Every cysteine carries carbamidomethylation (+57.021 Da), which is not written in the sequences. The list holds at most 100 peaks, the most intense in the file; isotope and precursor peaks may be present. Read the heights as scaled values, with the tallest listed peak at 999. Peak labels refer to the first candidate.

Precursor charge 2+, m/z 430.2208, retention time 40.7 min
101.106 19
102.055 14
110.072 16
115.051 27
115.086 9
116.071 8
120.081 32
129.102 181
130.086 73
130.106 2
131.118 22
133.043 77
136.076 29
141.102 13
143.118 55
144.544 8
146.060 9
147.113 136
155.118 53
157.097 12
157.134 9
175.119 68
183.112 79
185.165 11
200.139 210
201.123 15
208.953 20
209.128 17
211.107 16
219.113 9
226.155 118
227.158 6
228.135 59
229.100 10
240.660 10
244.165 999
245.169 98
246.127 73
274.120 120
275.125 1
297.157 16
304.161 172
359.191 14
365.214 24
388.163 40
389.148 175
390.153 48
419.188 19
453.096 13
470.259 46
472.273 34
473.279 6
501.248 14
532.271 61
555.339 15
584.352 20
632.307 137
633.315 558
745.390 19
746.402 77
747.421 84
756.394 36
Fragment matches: y_1 +K at 147.113; y_2 +P at 244.165; y_3 +D at 359.191; y_4 +I at 472.273; y_5 +C at 632.307; y_6 +I at 745.390; b_2 +GG at 115.051; b_3 +I at 228.135; b_4 +C at 388.163; b_5 +I at 501.248; y_1-H2O at 129.102; y_1-NH3 at 130.086; y_2-H2O at 226.155; a_3 at 200.139; internal-IC-CO at 246.127; internal-IC at 274.120; internal-CID at 389.148; Imm-K at 101.106; Imm-C(cam) at 133.043; y_1-H2O isotope at 130.106; y_2-H2O isotope at 227.158; y_2 isotope at 245.169; internal-IC isotope at 275.125; internal-CID isotope at 390.153; y_4 isotope at 473.279
Proposed sequence: GGICIDPK [0.99]
Chemical formula: C36H62N10O12S
Calculated monoisotopic mass: 858.4269 Da
Precursor error: +0.1 ppm
Intensity explained: 61%
Source protein: Glutamate dehydrogenase (bb8, Q9VCN3)
Protein positions: 163-170
Organism: Drosophila melanogaster
Precursor neutral mass: 858.427 Da
Order taken from the database: none

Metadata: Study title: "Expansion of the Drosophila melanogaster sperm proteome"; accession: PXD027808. Taxonomy: Drosophila melanogaster. Digestion protease: trypsin. The mass spectrometer was Q Exactive.